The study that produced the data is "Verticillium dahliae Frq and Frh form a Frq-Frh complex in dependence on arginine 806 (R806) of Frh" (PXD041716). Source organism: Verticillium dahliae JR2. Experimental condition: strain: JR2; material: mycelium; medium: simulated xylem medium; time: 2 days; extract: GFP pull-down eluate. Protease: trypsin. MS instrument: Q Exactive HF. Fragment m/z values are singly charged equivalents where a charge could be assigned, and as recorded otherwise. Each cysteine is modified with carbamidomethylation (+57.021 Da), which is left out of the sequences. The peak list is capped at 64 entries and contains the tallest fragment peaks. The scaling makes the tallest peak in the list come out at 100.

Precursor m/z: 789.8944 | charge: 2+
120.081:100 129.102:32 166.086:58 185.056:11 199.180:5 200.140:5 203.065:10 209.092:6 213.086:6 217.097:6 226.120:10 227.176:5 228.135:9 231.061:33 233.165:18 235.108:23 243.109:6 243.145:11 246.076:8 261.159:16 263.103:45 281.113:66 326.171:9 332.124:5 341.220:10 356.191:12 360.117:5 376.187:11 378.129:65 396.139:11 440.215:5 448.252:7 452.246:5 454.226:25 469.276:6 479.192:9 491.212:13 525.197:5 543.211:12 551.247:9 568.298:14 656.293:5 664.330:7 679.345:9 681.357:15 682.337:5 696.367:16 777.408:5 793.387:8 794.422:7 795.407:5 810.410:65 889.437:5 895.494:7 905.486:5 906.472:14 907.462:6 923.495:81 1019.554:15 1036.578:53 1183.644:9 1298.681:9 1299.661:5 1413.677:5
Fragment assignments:
166.09 y1
281.11 y2
396.14 y3
543.21 y4
656.29 y5
243.15 b2
696.37 b6
810.41 b7
923.50 b8
1036.58 b9
1183.64 b10
1298.68 b11
263.10 y2-H2O
378.13 y3-H2O
525.20 y4-H2O
226.12 b2-NH3
679.35 b6-NH3
793.39 b7-NH3
905.49 b8-H2O
906.47 b8-NH3
1019.55 b9-NH3
895.49 a8
199.18 LL-CO internal
200.14 NL-CO internal
203.07 DD-CO internal
213.09 PD internal
227.18 LL internal
228.14 NL internal
231.06 DD internal
233.17 LF-CO internal
243.11 QN internal
261.16 LF internal
326.17 PDL internal
341.22 NLL internal
356.19 LQN internal
376.19 LFD internal
440.22 NPDL internal
454.23 PDLQ internal
469.28 LQNL internal
491.21 LFDD internal
681.36 PDLQNL internal
120.08 immonium F
Proposed peptide: KNPDLQNLLFDDF
Certainty: confident, 99%
Alternative assignments: none
Chemical formula: C72H107N17O23 | Theoretical neutral mass: 1577.7726 Da | Share of listed intensity explained: 83% | Bond coverage: 8 of 12 | Precursor neutral mass: 1577.774 Da | Peptide ends: one end was not made by the enzyme | Order not fixed by the main ion series: K1-N2, P3-Q6